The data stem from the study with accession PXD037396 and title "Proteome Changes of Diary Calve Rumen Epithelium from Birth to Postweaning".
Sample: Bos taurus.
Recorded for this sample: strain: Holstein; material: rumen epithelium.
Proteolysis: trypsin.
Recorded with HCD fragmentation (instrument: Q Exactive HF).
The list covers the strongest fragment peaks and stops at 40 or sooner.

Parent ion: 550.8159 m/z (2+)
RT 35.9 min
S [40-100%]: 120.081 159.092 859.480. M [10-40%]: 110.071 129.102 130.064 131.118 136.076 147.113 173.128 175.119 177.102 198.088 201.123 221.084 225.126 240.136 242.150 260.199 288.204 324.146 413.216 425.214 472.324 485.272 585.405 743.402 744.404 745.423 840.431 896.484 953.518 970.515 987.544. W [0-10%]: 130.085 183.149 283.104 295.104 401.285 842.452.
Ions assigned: 175.119 -> y1; 225.126 -> b2-NH3; 242.150 -> b2; 288.204 -> y2; 401.285 -> y3; 472.324 -> y4; 585.405 -> y5; 842.452 -> y7-NH3; 859.480 -> y7; 970.515 -> y8-NH3; 987.544 -> y8
Putative peptide: LQNC[Carbamidomethyl]LALIR
Reliability: near certain
Mods: carbamidomethylation on C4; Chemical formula: C47H85N15O13S; Calculated mass: 1099.6172 Da; Precursor error: +0.0 ppm; Species: Bos taurus; Stretches of unproven order: N3-C4